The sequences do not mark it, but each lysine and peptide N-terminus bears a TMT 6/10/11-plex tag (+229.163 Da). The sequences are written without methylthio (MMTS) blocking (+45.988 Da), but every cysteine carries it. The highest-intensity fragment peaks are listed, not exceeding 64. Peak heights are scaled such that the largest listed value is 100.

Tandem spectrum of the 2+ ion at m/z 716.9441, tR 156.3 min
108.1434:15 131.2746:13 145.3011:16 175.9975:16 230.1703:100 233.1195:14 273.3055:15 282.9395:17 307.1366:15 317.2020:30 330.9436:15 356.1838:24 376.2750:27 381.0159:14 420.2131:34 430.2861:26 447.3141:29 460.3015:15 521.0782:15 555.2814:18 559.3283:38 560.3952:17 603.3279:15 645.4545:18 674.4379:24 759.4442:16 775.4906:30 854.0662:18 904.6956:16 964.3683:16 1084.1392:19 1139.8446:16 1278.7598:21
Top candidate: SLEVTNIAK
Posterior probability: 99%
Modifications: only the fixed ones
Formula: C58[13C]8H115N13[15N]2O19
Calculated mass: 1431.8703 Da
Error: +2.4 ppm
Intensity explained: 46%
Bond coverage: 8 of 8
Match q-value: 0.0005
Order taken from the database: none
Fragment annotation: cleaved tag (230.17), b1+ (317.20), y1+ (376.28), b2+ (430.29), y2+ (447.31), b3+ (559.33), y3+ (560.40), y4+ (674.44), b5+ (759.44), y5+ (775.49)

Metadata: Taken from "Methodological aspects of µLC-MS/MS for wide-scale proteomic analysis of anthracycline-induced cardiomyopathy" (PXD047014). Origin (species): Oryctolagus cuniculus. Sample conditions: strain: New Zealand White; material: left ventricular myocardium; tmt channels: daunorubicin-treated and saline control, 3 animals each. The peptides result from digestion with trypsin. Precursors were fragmented using HCD; instrument: Q Exactive.